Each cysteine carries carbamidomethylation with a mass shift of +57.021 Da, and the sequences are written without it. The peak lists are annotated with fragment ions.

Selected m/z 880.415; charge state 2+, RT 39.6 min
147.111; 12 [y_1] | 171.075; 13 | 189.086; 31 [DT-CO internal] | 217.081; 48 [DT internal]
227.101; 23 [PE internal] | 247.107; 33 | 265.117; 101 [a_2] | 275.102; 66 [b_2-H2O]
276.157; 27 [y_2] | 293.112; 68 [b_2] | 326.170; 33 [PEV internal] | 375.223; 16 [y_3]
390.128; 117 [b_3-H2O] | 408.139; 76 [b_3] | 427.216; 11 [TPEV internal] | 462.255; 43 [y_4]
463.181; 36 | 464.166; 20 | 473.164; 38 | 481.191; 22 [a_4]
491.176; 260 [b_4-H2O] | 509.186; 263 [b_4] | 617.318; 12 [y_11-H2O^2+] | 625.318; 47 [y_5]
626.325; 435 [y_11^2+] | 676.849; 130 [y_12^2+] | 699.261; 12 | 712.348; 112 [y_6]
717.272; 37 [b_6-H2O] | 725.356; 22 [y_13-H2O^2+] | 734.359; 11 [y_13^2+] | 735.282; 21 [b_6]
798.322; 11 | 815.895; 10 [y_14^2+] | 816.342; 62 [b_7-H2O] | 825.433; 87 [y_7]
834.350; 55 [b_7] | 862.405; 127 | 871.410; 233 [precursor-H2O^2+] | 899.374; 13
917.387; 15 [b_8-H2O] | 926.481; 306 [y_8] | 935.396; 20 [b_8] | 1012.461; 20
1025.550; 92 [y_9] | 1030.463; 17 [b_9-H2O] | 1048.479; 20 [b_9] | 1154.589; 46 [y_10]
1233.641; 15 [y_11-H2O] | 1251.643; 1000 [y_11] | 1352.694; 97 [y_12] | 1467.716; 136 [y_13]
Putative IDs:
- EYDTPEVTLSYSVEK (confidence 99%)
Mods: none
Elemental formula: C78H118N16O30
Calculated mass: 1758.8200 Da
Neutral mass: 1758.815 Da
Order not shown by the fragments: none

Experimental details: Sample details: run type: standard. Frag. method: HCD. Material: synthetic peptides.